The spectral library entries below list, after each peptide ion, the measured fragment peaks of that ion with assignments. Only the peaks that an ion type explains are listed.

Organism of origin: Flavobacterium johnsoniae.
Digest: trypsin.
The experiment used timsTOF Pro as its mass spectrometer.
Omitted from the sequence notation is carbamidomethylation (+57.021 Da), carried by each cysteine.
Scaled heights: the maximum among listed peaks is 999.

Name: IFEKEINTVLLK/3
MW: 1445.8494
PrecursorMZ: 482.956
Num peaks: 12
373.279 330 y3
472.347 300 y4
529.331 399 y9²⁺
573.401 227 y5
584.852 240 y10-H2O²⁺
585.352 463 y10-NH3²⁺
647.348 274 b5
658.388 313 y11-H2O²⁺
667.390 270 y11²⁺
687.436 999 y6
800.527 943 y7
929.570 206 y8
Assignment confidence: 99%